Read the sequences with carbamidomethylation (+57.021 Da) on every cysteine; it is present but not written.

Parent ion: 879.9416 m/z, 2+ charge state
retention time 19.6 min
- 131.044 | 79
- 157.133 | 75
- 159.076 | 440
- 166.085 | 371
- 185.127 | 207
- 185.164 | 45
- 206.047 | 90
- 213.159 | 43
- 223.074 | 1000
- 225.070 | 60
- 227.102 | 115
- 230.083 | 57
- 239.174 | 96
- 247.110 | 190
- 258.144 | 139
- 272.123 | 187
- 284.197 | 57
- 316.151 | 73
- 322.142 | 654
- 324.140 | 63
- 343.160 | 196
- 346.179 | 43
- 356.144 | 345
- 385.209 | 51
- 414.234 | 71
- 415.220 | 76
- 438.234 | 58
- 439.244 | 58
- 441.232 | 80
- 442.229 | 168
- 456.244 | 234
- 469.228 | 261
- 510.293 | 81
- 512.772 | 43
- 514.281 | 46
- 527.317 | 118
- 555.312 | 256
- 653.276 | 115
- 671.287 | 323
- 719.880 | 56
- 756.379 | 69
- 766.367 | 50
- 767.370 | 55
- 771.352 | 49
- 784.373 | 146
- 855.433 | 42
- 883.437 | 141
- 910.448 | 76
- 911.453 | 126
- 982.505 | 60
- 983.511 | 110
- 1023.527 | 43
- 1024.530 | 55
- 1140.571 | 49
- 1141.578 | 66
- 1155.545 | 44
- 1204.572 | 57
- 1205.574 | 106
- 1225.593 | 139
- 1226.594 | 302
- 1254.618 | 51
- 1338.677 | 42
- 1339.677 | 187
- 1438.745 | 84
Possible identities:
1. IAVGDVPEEISDLVVM(+15.99)G, 99%
Modifications: oxidation on M16
Molecular formula: C76H127N17O28S
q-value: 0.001
Protein match: Uncharacterized solute-binding protein MMP1652 (MMP1652, P61618)
Residues: 316-332
Organism: Methanococcus maripaludis
Peptide ends: one end was not made by the enzyme
Labelled peaks: {"223.074": "y(2)", "322.142": "y(3)", "1204.572": "y(11)", "185.127": "b(2)", "284.197": "b(3)", "456.244": "b(5)", "555.312": "b(6)", "910.448": "b(9)", "1023.527": "b(10)", "1225.593": "b(12)", "1338.677": "b(13)", "159.076": "y(2)-64", "258.144": "y(3)-64", "1140.571": "y(11)-64", "438.234": "b(5)-18", "157.133": "a(2)", "527.317": "a(6)", "272.123": "internal VGD", "316.151": "internal ISD", "343.160": "internal AVGD", "346.179": "internal VVM(+15.99)", "356.144": "internal PEE", "415.220": "internal SDLV", "469.228": "internal PEEI", "671.287": "internal PEEISD", "1024.530": "b(10) M+1", "1141.578": "y(11)-64 M+1"}

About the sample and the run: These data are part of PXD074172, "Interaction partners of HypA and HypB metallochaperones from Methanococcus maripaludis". The sample comes from Methanococcus maripaludis. Experimental condition: material: Strep-Tactin affinity-purified protein complexes. The peptides result from digestion with trypsin. Instrument for these spectra: Orbitrap Fusion Lumos.